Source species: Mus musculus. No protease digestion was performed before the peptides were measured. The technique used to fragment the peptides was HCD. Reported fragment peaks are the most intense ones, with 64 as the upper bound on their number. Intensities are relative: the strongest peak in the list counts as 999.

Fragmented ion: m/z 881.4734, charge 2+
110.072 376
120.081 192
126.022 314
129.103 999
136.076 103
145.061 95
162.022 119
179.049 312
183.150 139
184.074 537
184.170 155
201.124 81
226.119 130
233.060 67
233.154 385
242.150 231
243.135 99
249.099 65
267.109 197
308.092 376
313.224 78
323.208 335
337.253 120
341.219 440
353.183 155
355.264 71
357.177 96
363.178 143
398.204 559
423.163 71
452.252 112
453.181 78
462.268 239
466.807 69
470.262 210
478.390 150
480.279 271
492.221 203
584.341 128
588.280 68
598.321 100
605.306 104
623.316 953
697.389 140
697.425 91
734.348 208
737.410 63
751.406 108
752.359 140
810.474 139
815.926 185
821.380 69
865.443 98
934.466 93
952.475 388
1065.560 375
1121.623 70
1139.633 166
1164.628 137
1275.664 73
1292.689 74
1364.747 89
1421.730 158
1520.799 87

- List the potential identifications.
  (ac)-AKVEQVLSLEPQHEL (almost certain)

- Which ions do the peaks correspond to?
  110.07 imm H | 201.12 internal LS | 226.12 internal PQ | 242.15 b2 | 243.14 y2-H2O | 249.10 internal HE-H2O | 267.11 internal HE | 313.22 a3 | 323.21 b3-H2O | 341.22 b3 | 357.18 internal VEQ | 363.18 internal PQH | 398.20 y3 | 452.25 b4-H2O | 470.26 b4 | 492.22 internal EPQH | 598.32 b5 | 605.31 y5-H2O | 623.32 y5 | 697.39 b6 | 734.35 y6-H2O | 751.41 b13++ | 752.36 y6 | 810.47 b7 | 815.93 b14++ | 865.44 y7 | 934.47 y8-H2O | 952.48 y8 | 1065.56 y9 | 1121.62 b10-H2O | 1139.63 b10 | 1164.63 y10 | 1275.66 y11-NH3 | 1292.69 y11 | 1364.75 b12 | 1421.73 y12 | 1520.80 y13

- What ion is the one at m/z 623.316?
  m/z 623.316 corresponds to y5, i.e. the last 5 residues (PQHEL), charge 1+.

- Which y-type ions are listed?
  y3, y5, y6, y7, y8, y9, y10, y11, y12 and y13.